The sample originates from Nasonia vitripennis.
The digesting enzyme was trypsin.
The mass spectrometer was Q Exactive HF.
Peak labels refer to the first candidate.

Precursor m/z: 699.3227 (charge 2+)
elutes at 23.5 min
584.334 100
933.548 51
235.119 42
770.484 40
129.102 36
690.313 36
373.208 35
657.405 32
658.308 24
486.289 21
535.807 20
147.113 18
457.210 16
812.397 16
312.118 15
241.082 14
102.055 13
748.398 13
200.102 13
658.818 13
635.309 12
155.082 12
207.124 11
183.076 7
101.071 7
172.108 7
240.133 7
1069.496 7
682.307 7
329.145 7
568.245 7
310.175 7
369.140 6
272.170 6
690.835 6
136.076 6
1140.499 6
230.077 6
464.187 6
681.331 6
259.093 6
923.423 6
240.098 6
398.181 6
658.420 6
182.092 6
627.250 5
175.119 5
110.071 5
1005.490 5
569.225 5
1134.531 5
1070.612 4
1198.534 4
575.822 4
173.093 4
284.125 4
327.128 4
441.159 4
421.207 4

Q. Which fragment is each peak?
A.
* 101.071 = a1
* 102.055 = imm E
* 129.102 = y1-H2O
* 136.076 = imm Y
* 147.113 = y1
* 172.108 = a2
* 182.092 = b2-H2O
* 183.076 = b2-NH3
* 200.102 = b2
* 310.175 = y2
* 312.118 = b3-NH3
* 329.145 = b3
* 441.159 = b4-NH3
* 457.210 = y3
* 569.225 = b5-NH3
* 635.309 = y5-CH4SO
* 682.307 = b6-NH3
* 690.313 = precursor-H2O^2
* 748.398 = y6-CH4SO
* 812.397 = y6
* 923.423 = b8-H2O
* 1069.496 = y8
* 1198.534 = y9

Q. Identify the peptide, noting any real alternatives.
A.
- QAEEQLNQM(+15.99)YK, firm, 99%

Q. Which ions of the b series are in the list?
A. b2 and b3.

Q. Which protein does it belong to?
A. Importin N-terminal domain-containing protein (A0A7M7QBI2), residues 73 to 83; number of other genes with the same peptide: 2.

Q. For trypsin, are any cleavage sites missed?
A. Missed sites: 0.

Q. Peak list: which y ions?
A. y1, y2, y3, y6, y8 and y9.